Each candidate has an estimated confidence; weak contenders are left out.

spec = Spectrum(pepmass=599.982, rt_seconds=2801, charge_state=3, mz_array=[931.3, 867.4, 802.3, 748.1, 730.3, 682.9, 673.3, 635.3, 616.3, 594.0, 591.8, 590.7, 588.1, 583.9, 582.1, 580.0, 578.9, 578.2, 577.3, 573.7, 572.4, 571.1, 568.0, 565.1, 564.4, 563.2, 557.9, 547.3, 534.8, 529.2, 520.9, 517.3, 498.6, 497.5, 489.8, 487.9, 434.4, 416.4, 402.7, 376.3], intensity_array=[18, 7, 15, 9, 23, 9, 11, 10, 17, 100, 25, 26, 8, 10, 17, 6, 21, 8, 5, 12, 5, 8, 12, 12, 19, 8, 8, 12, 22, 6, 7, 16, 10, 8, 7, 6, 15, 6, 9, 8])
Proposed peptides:
1. (tmt)-NLSEEEHNSIIQR | 0.99
PTMs: a TMT 6/10/11-plex tag on the N-terminus; Chemical formula: C72[13C]4H125N22[15N]O27; Intensity explained: 49%; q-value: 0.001; Order not fixed by the main ion series: N1-E4, I10-R13
Peak labels: y(7)²⁺ at 434.4, y(8)-H2O²⁺ at 489.8, y(8)²⁺ at 498.6, y(4) at 529.2, b(7)²⁺ at 534.8, y(9)²⁺ at 563.2, precursor-H2O³⁺ at 594.0, y(5) at 616.3, b(9)²⁺ at 635.3, b(4) at 673.3, b(10)-H2O²⁺ at 682.9, y(6) at 730.3, b(5) at 802.3, y(7) at 867.4, b(6) at 931.3

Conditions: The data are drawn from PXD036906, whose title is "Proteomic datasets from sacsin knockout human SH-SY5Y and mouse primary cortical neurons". The sample analysed here came from Mus musculus. The protein sample was treated with trypsin for digestion. Frag. method: CID. Fragment m/z values are accurate only to about 0.5.